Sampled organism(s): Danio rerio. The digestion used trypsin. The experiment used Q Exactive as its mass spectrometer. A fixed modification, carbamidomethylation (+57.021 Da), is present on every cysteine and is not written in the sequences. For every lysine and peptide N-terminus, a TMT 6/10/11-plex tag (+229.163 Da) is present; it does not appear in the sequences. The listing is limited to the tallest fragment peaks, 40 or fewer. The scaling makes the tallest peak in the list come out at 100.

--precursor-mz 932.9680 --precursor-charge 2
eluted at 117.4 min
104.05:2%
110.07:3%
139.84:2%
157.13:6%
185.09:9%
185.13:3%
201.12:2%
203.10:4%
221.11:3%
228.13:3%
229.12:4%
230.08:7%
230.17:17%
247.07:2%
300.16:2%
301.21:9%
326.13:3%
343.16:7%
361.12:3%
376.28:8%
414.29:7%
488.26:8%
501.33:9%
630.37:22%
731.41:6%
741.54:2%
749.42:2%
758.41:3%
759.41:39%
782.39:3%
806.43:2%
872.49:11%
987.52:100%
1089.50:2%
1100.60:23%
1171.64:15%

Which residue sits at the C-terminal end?
Threonine (T).

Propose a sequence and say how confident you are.
ALSEELDLALNDMTT
ID confidence: confident, 99%

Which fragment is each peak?
y2 at 221.11, b1 at 301.21, b2 at 414.29, b3 at 501.33, b4 at 630.37, b5 at 759.41, b6 at 872.49, b7 at 987.52, b8 at 1100.60, b9 at 1171.64, y2-H2O at 203.10, a5 at 731.41, internal-LA-CO at 157.13, internal-LA at 185.13, internal-LS at 201.12, internal-LN at 228.13, internal-LD at 229.12, internal-ND at 230.08, internal-DM at 247.07, internal-DLA at 300.16, internal-LND at 343.16, internal-NDM at 361.12, imm M at 104.05, cleaved tag at 230.17

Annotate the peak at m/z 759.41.
m/z 759.41 is due to b5, that is, the first 5 residues (ALSEE), charge 1+.

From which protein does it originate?
Tropomyosin 2 (beta) (tpm2, Q6IQD7), residues 269 to 283.